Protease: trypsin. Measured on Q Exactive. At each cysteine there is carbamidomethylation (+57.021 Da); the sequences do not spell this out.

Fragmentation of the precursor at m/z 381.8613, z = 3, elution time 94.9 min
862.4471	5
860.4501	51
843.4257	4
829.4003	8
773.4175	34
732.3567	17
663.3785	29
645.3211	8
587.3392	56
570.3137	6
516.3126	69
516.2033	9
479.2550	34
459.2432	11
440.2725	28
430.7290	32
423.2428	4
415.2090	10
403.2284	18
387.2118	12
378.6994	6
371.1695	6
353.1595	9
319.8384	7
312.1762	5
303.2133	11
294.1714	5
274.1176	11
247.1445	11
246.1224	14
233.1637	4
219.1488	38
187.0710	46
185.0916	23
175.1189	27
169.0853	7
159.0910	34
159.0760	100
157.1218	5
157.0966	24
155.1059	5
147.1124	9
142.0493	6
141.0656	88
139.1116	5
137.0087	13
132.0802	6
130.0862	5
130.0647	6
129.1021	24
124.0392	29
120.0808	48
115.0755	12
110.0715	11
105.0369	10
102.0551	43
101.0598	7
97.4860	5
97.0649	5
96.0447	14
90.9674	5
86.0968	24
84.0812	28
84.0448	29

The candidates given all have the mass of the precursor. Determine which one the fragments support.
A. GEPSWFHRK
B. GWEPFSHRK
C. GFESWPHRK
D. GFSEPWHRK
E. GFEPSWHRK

Choice A, GEPSWFHRK. The counts of b and y ions that match are 11 for A, 3 for B, 3 for C, 3 for D and 3 for E.

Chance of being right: 99%
Ions assigned:
| m/z | ion |
|---|---|
| 84.0448 | imm. E-H2O |
| 84.0812 | imm. K-NH3 |
| 102.0551 | imm. E |
| 110.0715 | imm. H |
| 120.0808 | imm. F |
| 129.1021 | y1-H2O |
| 130.0862 | y1-NH3 |
| 147.1124 | y1 |
| 157.0966 | int(PS-CO) |
| 159.0760 | a2 |
| 159.0910 | imm. W |
| 185.0916 | int(PS) |
| 187.0710 | b2 |
| 246.1224 | int(SW-CO) |
| 274.1176 | int(SW) |
| 294.1714 | y4++ |
| 303.2133 | y2 |
| 319.8384 | y7+++ |
| 353.1595 | int(PSW-H2O) |
| 371.1695 | int(PSW) |
| 378.6994 | y5-NH3++ |
| 387.2118 | y5++ |
| 423.2428 | y3-NH3 |
| 430.7290 | y6++ |
| 440.2725 | y3 |
| 479.2550 | y7++ |
| 570.3137 | y4-NH3 |
| 587.3392 | y4 |
| 773.4175 | y5 |
| 843.4257 | y6-NH3 |
| 860.4501 | y6 |